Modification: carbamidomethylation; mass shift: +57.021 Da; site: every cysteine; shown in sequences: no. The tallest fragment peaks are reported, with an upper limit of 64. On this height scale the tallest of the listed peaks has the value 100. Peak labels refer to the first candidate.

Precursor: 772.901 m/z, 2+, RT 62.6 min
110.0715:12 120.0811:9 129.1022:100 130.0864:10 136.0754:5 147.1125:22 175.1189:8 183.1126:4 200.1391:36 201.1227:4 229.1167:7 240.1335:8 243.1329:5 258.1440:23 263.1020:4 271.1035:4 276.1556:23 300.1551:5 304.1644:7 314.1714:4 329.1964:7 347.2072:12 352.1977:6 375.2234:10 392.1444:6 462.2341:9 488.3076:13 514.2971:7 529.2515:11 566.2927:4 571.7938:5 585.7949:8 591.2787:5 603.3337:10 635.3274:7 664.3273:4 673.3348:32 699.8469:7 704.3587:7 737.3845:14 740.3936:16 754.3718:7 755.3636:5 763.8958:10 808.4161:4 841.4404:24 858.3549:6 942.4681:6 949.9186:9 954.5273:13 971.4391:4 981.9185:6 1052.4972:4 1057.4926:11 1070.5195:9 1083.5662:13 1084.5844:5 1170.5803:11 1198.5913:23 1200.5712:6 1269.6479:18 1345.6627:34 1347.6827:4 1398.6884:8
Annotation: 147.1125 is y1 +K, 276.1556 is y2 +E, 375.2234 is y3 +V, 488.3076 is y4 +L, 603.3337 is y5 +D, 740.3936 is y6 +H, 841.4404 is y7 +T, 954.5273 is y8 +L, 1083.5662 is y9 +E, 1198.5913 is y10 +D, 1345.6627 is y11 +F, 673.3348 is y11++, 737.3845 is y12++ +K, 200.1391 is b2 +AK, 347.2072 is b3 +F, 462.2341 is b4 +D, 591.2787 is b5 +E, 704.3587 is b6 +L, 942.4681 is b8 +TH, 1057.4926 is b9 +D, 529.2515 is b9++, 1170.5803 is b10 +L, 585.7949 is b10++, 1269.6479 is b11 +V, 635.3274 is b11++, 1398.6884 is b12 +E, 699.8469 is b12++, 129.1022 is y1-H2O, 130.0864 is y1-NH3, 258.1440 is y2-H2O, 664.3273 is y11-H2O++, 183.1126 is b2-NH3, 329.1964 is b3-H2O, 763.8958 is parent-H2O++, 201.1227 is internal DL-CO, 229.1167 is internal DL, 243.1329 is internal EL, 263.1020 is internal FD, 352.1977 is internal LTH, 392.1444 is internal FDE, 110.0715 is immonium H, 120.0811 is immonium F
Suggested sequence: AKFDELTHDLVEK [99%]
PTMs: none | Theoretical neutral mass: 1543.7882 Da | Explained intensity: 83% | Cleavages seen: 12 of 12

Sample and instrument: Digestion enzyme: trypsin.